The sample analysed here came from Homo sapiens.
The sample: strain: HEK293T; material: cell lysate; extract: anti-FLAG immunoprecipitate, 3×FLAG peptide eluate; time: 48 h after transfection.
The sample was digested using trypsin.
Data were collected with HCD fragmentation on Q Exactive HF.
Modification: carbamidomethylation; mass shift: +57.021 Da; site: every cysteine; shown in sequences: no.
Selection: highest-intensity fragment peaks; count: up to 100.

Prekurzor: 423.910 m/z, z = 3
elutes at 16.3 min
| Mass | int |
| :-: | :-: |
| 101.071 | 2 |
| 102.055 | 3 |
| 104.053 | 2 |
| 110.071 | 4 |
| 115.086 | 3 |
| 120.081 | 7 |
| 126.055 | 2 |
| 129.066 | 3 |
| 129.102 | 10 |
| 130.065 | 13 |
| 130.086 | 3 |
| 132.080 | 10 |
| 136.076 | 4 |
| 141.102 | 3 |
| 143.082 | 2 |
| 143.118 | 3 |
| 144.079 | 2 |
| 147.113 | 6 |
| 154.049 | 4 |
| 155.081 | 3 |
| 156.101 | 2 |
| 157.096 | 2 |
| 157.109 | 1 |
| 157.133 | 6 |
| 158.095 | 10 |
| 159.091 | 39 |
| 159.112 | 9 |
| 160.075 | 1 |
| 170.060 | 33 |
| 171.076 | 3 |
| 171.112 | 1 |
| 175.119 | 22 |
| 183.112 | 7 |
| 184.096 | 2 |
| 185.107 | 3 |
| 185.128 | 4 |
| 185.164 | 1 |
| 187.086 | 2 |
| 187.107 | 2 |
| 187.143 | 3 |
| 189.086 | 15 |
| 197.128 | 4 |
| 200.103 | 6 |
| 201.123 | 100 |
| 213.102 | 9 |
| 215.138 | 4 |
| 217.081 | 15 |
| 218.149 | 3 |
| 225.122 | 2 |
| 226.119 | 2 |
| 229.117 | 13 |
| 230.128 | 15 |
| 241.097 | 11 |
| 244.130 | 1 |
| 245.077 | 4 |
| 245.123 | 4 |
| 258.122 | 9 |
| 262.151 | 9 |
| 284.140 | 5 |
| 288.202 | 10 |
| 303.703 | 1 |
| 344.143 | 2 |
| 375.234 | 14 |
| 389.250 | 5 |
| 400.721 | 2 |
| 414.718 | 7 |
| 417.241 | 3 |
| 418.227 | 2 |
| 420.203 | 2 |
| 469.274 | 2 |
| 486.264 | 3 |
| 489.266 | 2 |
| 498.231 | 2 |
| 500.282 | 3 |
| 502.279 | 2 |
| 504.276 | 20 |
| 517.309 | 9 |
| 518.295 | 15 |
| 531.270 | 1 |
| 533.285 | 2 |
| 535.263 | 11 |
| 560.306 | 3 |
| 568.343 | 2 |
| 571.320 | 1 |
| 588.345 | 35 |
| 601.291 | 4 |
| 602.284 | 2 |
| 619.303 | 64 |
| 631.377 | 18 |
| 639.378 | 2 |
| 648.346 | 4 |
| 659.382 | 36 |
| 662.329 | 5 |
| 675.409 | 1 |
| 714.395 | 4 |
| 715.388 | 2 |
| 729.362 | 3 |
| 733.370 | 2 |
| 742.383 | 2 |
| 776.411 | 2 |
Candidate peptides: {"KPGSVVAAAAAEAK": 0.99}
Calculated monoisotopic mass: 1268.7089 Da
Explained intensity: 18%
Bond coverage: 9 of 13
Protein: Methyl-CpG-binding protein 2 (MECP2, P51608)
Protein positions: 271-284
Stretches of unproven order: P2-V5, A11-E12
Fragment matches: 102.055 is imm(E), 129.102 is y1-H2O, 130.086 is y1-NH3, 147.113 is y1, 201.123 is y2-NH3, 218.149 is y2, 418.227 is y4, 469.274 is b5, 489.266 is y5, 560.306 is y6, 568.343 is b6, 571.320 is y13(2+), 639.378 is b7